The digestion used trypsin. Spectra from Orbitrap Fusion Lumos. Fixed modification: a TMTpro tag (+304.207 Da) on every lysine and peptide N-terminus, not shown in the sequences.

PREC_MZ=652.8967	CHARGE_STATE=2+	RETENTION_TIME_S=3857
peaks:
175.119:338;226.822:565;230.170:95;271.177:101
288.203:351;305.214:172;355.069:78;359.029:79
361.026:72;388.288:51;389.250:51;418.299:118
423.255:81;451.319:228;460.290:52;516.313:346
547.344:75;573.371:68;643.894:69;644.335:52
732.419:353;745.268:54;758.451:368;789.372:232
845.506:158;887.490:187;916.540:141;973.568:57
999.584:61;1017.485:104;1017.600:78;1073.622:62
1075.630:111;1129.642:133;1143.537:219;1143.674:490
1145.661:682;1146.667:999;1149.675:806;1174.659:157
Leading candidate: LEGQLATLR
Match confidence: firm, 99%
Formula: C51[13C]7H102N14[15N]2O17 | Explained intensity: 32% | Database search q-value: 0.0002 | Neutral mass: 1303.779 Da | Order not shown by the fragments: G3-Q4
What each peak is:
y1	175.119
y2-NH3	271.177
y2	288.203
intact tag	305.214
y3	389.250
b1	418.299
y4	460.290
b2	547.344
y5	573.371
precursor-H2O 2+	643.894
b4	732.419
y7	758.451
b5	845.506
y8	887.490
b6	916.540
b7-H2O	999.584
b7	1017.600